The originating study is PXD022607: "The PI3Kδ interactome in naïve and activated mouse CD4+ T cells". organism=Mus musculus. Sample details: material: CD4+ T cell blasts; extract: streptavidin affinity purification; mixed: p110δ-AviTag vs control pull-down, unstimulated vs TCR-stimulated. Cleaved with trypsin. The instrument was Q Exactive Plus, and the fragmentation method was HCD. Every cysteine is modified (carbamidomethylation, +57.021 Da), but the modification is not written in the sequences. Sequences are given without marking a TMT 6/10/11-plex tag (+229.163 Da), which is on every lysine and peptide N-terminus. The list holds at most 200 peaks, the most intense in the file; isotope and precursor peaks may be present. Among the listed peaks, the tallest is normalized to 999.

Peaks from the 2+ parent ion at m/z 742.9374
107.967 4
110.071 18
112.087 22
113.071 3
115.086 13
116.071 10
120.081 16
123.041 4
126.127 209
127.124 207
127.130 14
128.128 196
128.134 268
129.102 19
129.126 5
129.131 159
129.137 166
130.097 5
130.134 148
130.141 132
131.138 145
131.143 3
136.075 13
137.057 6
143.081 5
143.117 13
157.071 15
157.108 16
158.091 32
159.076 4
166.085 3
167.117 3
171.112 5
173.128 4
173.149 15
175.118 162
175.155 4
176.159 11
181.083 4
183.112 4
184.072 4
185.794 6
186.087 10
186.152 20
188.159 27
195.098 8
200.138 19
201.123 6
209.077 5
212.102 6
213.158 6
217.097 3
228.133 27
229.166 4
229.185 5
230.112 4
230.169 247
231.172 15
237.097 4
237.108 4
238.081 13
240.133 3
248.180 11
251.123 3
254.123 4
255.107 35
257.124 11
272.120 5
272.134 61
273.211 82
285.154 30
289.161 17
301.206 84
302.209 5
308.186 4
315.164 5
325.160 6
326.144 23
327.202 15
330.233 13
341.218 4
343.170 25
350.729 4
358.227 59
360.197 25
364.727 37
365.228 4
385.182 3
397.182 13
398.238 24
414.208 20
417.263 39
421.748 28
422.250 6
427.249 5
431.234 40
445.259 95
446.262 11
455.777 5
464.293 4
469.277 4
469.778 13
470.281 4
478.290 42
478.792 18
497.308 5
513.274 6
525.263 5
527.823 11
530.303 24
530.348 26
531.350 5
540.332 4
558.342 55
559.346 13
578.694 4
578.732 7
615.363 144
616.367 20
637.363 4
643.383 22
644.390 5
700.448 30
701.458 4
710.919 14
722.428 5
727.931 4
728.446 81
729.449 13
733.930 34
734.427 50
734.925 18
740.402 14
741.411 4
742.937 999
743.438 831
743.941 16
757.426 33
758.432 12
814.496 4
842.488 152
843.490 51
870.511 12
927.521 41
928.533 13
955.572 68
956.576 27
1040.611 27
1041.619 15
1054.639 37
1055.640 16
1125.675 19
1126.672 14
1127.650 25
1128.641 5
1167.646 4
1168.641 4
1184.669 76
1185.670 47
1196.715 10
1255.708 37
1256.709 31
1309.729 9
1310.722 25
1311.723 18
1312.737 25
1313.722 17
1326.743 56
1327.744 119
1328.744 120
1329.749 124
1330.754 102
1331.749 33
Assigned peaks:
742.94 prec(2+)
743.44 prec(2+) iso1
128.13 reporter
230.17 cleaved tag
126.13 reporter
127.12 reporter
128.13 reporter
129.14 reporter
175.12 y1
129.13 reporter
842.49 b7
130.13 reporter
131.14 reporter
615.36 b5
130.14 reporter
445.26 b3
301.21 b1
273.21 a1
728.45 b6
1184.67 y12
955.57 b8
272.13 y2-NH3
358.23 b2
558.34 b4
843.49 b7 iso1
734.43 prec-NH3(2+)
1185.67 y12 iso1
431.23 y4
417.26 a3
1054.64 b9
733.93 prec-H2O(2+)
757.43 y7
158.09 y1-NH3
285.15 int. GIN
700.45 a6
1040.61 y10
228.13 int. IN
956.58 b8 iso1
530.35 a4
360.20 y3
1127.65 y11
343.17 y3-NH3
398.24 int. LGIN
530.30 y5
643.38 y6
112.09 immonium R-NH3
414.21 y4-NH3
616.37 b5 iso1
200.14 int. IN-CO
1125.68 b10
734.93 prec-NH3(2+) iso1
289.16 y2
743.94 prec(2+) iso2
157.11 y1-H2O
1055.64 b9 iso1
327.20 int. NLV
231.17 cleaved tag iso1
1041.62 y10 iso1
1126.67 b10 iso1
740.40 y7-NH3
127.13 reporter
559.35 b4 iso1
330.23 a2
143.12 int. LG-CO
115.09 int. AA-CO
729.45 b6 iso1
758.43 y7 iso1
870.51 y8
257.12 int. AAN
446.26 b3 iso1
1196.72 b11
186.09 int. AN
213.16 int. LV
513.27 y5-NH3
201.12 int. SL
143.08 int. AA
302.21 b1 iso1
644.39 y6 iso1
427.25 b3-H2O
531.35 a4 iso1
129.13 reporter
315.16 int. GSLG
171.11 int. LG
540.33 b4-H2O
341.22 int. INL
1168.64 y12-NH3 iso1
1167.65 y12-NH3
741.41 y7-NH3 iso1
814.50 a7
701.46 a6 iso1
173.13 int. SL-CO
183.11 int. SL-H2O
131.14 reporter
Proposed peptides:
1. AGSLGINLVAANR	almost certain
Modifications: only the fixed ones; Calculated mass: 1483.8674 Da; Share of listed intensity explained: 81%; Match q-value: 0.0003; From protein: Transcriptional regulator ATRX (Atrx, Q61687); Position in protein: 2102-2114; Species: Mus musculus